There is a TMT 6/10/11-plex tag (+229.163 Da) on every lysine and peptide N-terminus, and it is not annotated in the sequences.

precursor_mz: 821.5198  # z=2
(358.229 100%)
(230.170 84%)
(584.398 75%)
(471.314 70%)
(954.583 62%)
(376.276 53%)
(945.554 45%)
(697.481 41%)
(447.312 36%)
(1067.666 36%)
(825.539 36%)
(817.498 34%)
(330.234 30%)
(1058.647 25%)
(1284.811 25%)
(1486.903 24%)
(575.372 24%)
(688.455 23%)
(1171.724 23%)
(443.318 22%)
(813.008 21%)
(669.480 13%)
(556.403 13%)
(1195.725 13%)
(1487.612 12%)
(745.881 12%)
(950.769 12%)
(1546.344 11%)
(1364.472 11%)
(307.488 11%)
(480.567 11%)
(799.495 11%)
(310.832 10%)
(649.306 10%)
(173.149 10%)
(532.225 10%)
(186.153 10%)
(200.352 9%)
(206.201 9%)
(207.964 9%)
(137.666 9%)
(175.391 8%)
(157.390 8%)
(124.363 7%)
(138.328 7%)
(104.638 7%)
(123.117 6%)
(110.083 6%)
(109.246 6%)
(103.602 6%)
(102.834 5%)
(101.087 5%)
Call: QLLLQELQAK (secure, 99%)
Modified residues: only the fixed ones | Error: +1.2 ppm | Explained intensity: 76% | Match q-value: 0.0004 | Neutral mass: 1641.025 Da
Assigned peaks:
- 230.170: tag ion
- 330.234: a1
- 358.229: b1
- 376.276: y1
- 443.318: a2
- 447.312: y2
- 471.314: b2
- 556.403: a3
- 575.372: y3
- 584.398: b3
- 688.455: y4
- 697.481: b4
- 799.495: y5-H2O
- 813.008: prec-NH3^2+
- 817.498: y5
- 825.539: b5
- 945.554: y6
- 954.583: b6
- 1058.647: y7
- 1067.666: b7
- 1171.724: y8
- 1195.725: b8
- 1284.811: y9

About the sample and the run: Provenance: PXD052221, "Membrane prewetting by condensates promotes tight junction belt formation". Origin (species): Canis lupus familiaris. Conditions of this sample: strain: MDCK-II. Peptides were produced with trypsin as the protease. What were the spectra measured on? Orbitrap Fusion Lumos.